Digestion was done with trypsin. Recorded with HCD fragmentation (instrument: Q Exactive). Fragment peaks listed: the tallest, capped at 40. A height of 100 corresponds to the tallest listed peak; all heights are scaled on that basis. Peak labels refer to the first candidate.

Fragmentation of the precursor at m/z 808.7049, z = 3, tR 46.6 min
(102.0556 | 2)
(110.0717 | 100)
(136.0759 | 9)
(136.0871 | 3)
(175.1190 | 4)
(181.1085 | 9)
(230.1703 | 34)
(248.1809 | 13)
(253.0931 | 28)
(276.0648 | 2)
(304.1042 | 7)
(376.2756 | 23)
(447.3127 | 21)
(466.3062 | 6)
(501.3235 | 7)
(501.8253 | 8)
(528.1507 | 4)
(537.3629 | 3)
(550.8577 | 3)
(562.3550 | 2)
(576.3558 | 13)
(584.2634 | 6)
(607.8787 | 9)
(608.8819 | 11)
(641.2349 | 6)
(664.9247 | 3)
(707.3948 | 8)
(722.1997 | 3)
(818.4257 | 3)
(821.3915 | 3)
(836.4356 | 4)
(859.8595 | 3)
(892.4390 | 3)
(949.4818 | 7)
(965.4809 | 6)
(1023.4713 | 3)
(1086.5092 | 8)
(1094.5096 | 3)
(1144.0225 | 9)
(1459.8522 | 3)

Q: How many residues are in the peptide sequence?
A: Number of residues: 17.

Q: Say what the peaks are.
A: 376.2756 -> y1 +K[+229.1629] | 447.3127 -> y2 +A | 576.3558 -> y3 +E | 707.3948 -> y4 +M | 836.4356 -> y5 +E | 965.4809 -> y6 +E | 892.4390 -> y12^2 | 1086.5092 -> y15^2 +C[+57.0215]DL | 1144.0225 -> y16^2 +D | 253.0931 -> b2 +HD | 528.1507 -> b4 +C[+57.0215]D | 641.2349 -> b5 +L | 584.2634 -> b9^2 | 818.4257 -> y5-H2O | 276.0648 -> int DC[+57.0215] | 102.0556 -> immonium E | 110.0717 -> immonium H | 136.0759 -> immonium Y | 230.1703 -> intact tag

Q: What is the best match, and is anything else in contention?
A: HDC[+57.0215]DLLREQYEEEMEAK[+229.1629] (0.99)

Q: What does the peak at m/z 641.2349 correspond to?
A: m/z 641.2349 is assigned as b5, that is, the first 5 residues (HDCDL), charge 1+.

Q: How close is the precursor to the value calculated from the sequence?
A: The error is -0.3 ppm relative to the theoretical m/z of 808.7051.